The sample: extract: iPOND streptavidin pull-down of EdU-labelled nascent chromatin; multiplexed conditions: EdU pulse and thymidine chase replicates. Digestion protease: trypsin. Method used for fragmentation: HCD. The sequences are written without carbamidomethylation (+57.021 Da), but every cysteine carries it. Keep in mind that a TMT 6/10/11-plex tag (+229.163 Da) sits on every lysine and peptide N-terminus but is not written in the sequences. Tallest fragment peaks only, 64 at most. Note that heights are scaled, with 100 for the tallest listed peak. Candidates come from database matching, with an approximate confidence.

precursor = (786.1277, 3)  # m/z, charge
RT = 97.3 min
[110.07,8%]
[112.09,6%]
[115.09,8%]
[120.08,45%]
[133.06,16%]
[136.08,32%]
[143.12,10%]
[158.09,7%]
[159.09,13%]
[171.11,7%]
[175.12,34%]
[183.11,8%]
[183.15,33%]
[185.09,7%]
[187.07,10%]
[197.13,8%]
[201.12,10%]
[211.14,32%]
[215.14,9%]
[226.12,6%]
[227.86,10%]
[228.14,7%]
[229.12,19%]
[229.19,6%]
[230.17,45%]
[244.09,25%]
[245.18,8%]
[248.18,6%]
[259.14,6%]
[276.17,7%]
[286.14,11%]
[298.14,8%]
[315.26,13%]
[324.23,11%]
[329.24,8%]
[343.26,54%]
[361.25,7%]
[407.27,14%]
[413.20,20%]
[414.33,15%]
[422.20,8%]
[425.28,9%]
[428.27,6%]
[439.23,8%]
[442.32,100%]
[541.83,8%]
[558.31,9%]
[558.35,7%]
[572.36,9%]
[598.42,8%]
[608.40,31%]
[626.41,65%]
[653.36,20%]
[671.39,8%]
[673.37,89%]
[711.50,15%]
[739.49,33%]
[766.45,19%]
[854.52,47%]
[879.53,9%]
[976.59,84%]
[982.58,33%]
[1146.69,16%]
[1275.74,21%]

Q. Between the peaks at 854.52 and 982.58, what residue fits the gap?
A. Gap of 128.06 observed, consistent with residue mass 128.06 for glutamine (Q).

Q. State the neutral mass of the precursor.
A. Neutral mass: 2355.361 Da; formula: (m/z − 1.00728) × 3.

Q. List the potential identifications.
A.
1. LVPSIDQVEGLPLLTLYTR (very high, 99%)

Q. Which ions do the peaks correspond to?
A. 175.12 y1, 276.17 y2, 439.23 y3, 653.36 y5, 766.45 y6, 879.53 y7, 976.59 y8, 1146.69 y10, 1275.74 y11, 343.26 b1, 442.32 b2, 626.41 b4, 739.49 b5, 854.52 b6, 982.58 b7, 158.09 y1-NH3, 259.14 y2-NH3, 422.20 y3-NH3, 608.40 b4-H2O, 315.26 a1, 414.33 a2, 598.42 a4, 711.50 a5, 143.12 internal GL-CO, 171.11 internal GL, 183.11 internal SI-H2O, 183.15 internal LP-CO, 185.09 internal PS, 187.07 internal EG, 197.13 internal VP, 201.12 internal SI, 211.14 internal LP, 215.14 internal LT, 228.14 internal QV, 229.12 internal ID, 244.09 internal DQ, 286.14 internal VEG, 324.23 internal LPL, 413.20 internal PSID, 425.28 internal PLLT, 112.09 R-NH3 immonium, 136.08 Y immonium, 230.17 intact tag

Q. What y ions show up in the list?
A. y1, y2, y3, y5, y6, y7, y8, y10 and y11.

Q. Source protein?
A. AT20781p (CG9147, Q8T427), residues 301 to 319; the same sequence is also encoded elsewhere (other genes: 1).

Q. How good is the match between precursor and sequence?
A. The theoretical value, m/z 786.1278, yields a relative error of -0.2 ppm.

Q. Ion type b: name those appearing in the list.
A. b1, b2, b4, b5, b6 and b7.